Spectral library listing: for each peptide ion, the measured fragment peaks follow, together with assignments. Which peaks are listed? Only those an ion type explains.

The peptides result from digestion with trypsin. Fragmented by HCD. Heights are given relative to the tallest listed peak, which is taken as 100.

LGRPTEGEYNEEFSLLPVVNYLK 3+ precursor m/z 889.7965
(832.493 100) <y7>
(120.081 29) <immonium F>
(840.421 28) <b8>
(945.577 27) <y8>
(623.789 24) <b11 2+>
(136.076 21) <immonium Y>
(1003.483 18) <b9>
(1375.613 17) <b12>
(688.311 15) <b12 2+>
(1246.569 15) <b11>
(636.372 15) <y5>
(1117.527 14) <b10>
(1145.693 13) <y10>
(537.304 12) <y4>
(573.304 11) <internal PVVNY>
(796.354 10) <b14-H2O 2+>
(416.750 10) <y7 2+>
(410.240 10) <internal PVVN>
(1292.762 9) <y11>
(102.055 9) <immonium E>
(1058.662 9) <y9>
(278.113 9) <internal YN>
(559.267 9) <b10 2+>
(686.387 9) <internal PVVNYL>
(327.214 9) <b3>
(679.797 8) <b12-NH3 2+>
(244.093 8) <internal NE>
(169.134 7) <internal PV-CO>
(296.197 7) <internal PVV>
(197.129 7) <internal PV>
(805.361 7) <b14 2+>
(373.135 6) <internal NEE>
(654.357 6) <b6>
(377.182 6) <internal VNY>
(815.465 5) <y7-NH3>
(423.259 5) <y3>
(1591.707 5) <b14-H2O>
(259.092 4) <internal EE>
(761.845 4) <b13 2+>
(735.443 4) <y6>
(260.197 4) <y2>
(147.113 4) <y1>
(226.082 4) <internal NE-H2O>
(1347.615 4) <a12>
(235.108 4) <internal FS>
(812.425 3) <a8>
(975.487 3) <a9>
(502.246 3) <b9 2+>
(217.098 3) <internal FS-H2O>
(407.157 3) <internal EYN>
(679.305 3) <b12-H2O 2+>
(1218.575 3) <a11>
(391.197 3) <internal NYL>
(1609.713 3) <b14>
(525.315 3) <b5>
Assignment confidence: confident, 99%

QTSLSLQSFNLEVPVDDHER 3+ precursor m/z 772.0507
(867.396 100) <y7>
(120.081 25) <immonium F>
(434.202 22) <y7 2+>
(966.465 21) <y8>
(441.221 21) <y3>
(1095.508 16) <y9>
(671.275 15) <y5>
(556.247 14) <y4>
(175.119 10) <y1>
(169.134 9) <internal VP-CO>
(230.114 8) <b2>
(101.071 8) <a1>
(770.344 8) <y6>
(201.124 7) <internal SL>
(1208.592 7) <y10>
(827.427 6) <b8-H2O>
(173.129 6) <internal SL-CO>
(110.071 6) <immonium H>
(1322.634 6) <y11>
(228.135 6) <internal NL>
(1088.539 6) <b10-H2O>
(740.395 6) <b7-H2O>
(102.055 5) <immonium E>
(850.374 5) <y7-NH3>
(243.134 5) <internal LE>
(262.119 5) <internal FN>
(349.151 5) <internal SFN>
(500.235 4) <b5-NH3>
(207.113 4) <internal SF-CO>
(183.113 4) <internal SL-H2O>
(413.201 4) <b4-NH3>
(612.336 4) <b6-H2O>
(1077.496 4) <y9-H2O>
(849.386 4) <y7-H2O>
(1330.665 4) <b12-H2O>
(200.140 4) <internal NL-CO>
(412.220 4) <b4-H2O>
(197.129 4) <internal VP>
(202.118 4) <a2>
(499.252 4) <b5-H2O>
(329.183 4) <internal SLQ>
(212.103 3) <b2-H2O>
(235.108 3) <internal SF>
(357.177 3) <internal NLE>
(299.135 3) <b3-H2O>
(213.087 3) <b2-NH3>
(242.150 3) <internal LQ>
(758.405 3) <b7>
(1106.554 3) <b10>
(974.499 3) <b9-H2O>
(483.737 3) <y8 2+>
Assignment confidence: confident, 99%

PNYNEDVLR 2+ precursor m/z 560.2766
(1022.491 100) <y8>
(908.448 85) <y7>
(212.103 71) <b2>
(175.119 67) <y1>
(745.384 50) <y6>
(387.272 39) <y3>
(136.076 39) <immonium Y>
(631.341 27) <y5>
(1005.464 26) <y8-NH3>
(184.108 23) <a2>
(502.299 22) <y4>
(288.203 13) <y2>
(158.093 11) <y1-NH3>
(728.360 10) <y6-NH3>
(102.055 8) <immonium E>
(375.167 8) <b3>
(370.245 8) <y3-NH3>
(613.329 7) <y5-H2O>
(891.425 7) <y7-NH3>
Assignment confidence: confident, 99%

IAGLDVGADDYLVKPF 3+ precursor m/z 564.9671
(263.139 100) <y2>
(136.076 98) <immonium Y>
(120.081 58) <immonium F>
(391.235 31) <y3>
(242.150 17) <b3>
(157.134 17) <a2>
(490.301 15) <y4>
(286.140 15) <internal GLD>
(470.261 14) <b5>
(185.129 13) <b2>
(357.177 13) <internal AGLD>
(101.071 13) <internal AG-CO>
(228.171 12) <internal VK>
(251.103 11) <internal DY-CO>
(603.388 11) <y5>
(143.118 9) <internal GL-CO>
(272.124 8) <internal DVG>
(129.065 8) <internal AG>
(201.124 8) <internal LD-CO>
(626.353 8) <b7>
(927.441 8) <b10>
(244.093 8) <internal GAD>
(226.155 8) <internal KP>
(171.113 7) <internal GL>
(359.120 7) <internal GADD>
(231.061 7) <internal DD>
(229.118 6) <internal LD>
(507.208 6) <internal DDYL>
(279.098 6) <internal DY>
(277.155 6) <internal YL>
(249.159 6) <internal YL-CO>
(392.182 6) <internal DYL>
(228.134 5) <internal VGA>
(452.252 5) <b5-H2O>
(343.162 5) <internal DVGA>
Assignment confidence: confident, 99%